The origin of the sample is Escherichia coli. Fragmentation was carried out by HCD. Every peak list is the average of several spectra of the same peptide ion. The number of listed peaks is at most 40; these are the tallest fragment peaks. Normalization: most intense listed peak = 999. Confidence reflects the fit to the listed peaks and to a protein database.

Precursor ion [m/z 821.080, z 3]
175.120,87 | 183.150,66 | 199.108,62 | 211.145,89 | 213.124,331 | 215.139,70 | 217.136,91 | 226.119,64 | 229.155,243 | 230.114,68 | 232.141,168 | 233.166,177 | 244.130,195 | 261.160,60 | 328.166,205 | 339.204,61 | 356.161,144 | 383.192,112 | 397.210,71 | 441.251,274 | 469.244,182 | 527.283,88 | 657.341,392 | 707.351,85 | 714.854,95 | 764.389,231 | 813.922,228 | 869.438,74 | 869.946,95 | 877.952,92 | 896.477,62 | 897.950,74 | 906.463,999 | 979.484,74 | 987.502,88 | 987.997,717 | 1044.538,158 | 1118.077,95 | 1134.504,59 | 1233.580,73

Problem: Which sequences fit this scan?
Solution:
1) EPFLYGQVVDNTGQPIRWEGR [99%]

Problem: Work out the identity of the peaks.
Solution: 175.120 y1, 183.150 PI-CO internal, 199.108 a2, 211.145 PI internal, 226.119 QP internal, 232.141 y2, 233.166 FL-CO internal, 261.160 FL internal, 339.204 QPI internal, 356.161 b3-H2O, 469.244 b4-H2O, 657.341 y11++, 714.854 y12++, 764.389 y13++, 813.922 y14++, 869.438 y15-NH3++, 869.946 y15-NH3++ isotope, 877.952 y15++, 896.477 y7-NH3, 897.950 y16-NH3++, 906.463 y16++, 979.484 y17-NH3++, 987.997 y17++, 1044.538 y18++, 1118.077 y19++

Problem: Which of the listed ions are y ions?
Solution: y1, y2, y11, y12, y13, y14, y15, y16, y17, y18 and y19.

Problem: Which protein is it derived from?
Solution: Membrane-bound lytic murein transglycosylase C (mltC, P0C066), residues 130 to 150.

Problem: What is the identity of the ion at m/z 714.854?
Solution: The peak at m/z 714.854 is the ion y12++, which here means the last 12 residues (DNTGQPIRWEGR), charge 2+.

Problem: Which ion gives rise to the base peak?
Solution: Peak at m/z 906.463, assigned y16++: the last 16 residues (GQVVDNTGQPIRWEGR), charge 2+.